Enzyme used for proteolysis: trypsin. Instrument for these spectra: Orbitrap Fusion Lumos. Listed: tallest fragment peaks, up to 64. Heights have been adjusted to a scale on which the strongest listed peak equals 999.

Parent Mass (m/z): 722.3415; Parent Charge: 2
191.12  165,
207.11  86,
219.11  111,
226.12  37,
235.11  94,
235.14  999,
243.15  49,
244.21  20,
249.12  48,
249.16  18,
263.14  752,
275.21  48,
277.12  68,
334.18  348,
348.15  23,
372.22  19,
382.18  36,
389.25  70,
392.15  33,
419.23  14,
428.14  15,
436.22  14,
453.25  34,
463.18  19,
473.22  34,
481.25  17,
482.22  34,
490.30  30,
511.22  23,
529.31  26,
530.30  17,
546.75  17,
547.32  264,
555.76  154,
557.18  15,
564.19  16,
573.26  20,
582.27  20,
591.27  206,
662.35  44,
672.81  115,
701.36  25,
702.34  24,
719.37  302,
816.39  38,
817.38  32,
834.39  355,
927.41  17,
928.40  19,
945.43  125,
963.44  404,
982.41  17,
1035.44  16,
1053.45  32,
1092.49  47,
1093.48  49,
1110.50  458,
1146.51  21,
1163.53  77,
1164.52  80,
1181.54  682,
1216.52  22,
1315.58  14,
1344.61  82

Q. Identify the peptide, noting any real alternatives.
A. VYAFEDGDGTNKK
Estimated confidence: 99%

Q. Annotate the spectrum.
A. {"191.12": "internal-AF-CO", "207.11": "internal-YA-CO", "219.11": "internal-AF", "235.11": "internal-YA", "235.14": "a2", "243.15": "internal-NK", "249.12": "internal-FE-CO", "263.14": "b2", "275.21": "y2", "277.12": "internal-FE", "334.18": "b3", "348.15": "internal-AFE", "372.22": "y3-NH3", "382.18": "internal-YAF", "389.25": "y3", "392.15": "internal-FED", "453.25": "a4", "463.18": "internal-AFED", "473.22": "y9-H2O^2", "481.25": "b4", "482.22": "y9^2", "490.30": "y4", "511.22": "internal-YAFE", "529.31": "y5-H2O", "530.30": "y5-NH3", "546.75": "y10-H2O^2", "547.32": "y5", "555.76": "y10^2", "582.27": "y11-H2O^2", "591.27": "y11^2", "662.35": "y6", "672.81": "y12^2", "701.36": "y7-H2O", "702.34": "y7-NH3", "719.37": "y7", "816.39": "y8-H2O", "834.39": "y8", "945.43": "y9-H2O", "963.44": "y9", "1092.49": "y10-H2O", "1093.48": "y10-NH3", "1110.50": "y10", "1163.53": "y11-H2O", "1164.52": "y11-NH3", "1181.54": "y11", "1344.61": "y12"}

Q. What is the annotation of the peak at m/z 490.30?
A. At m/z 490.30: y4, corresponding to the last 4 residues (TNKK), charge 1+.

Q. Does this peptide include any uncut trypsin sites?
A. Missed after K12; count 1.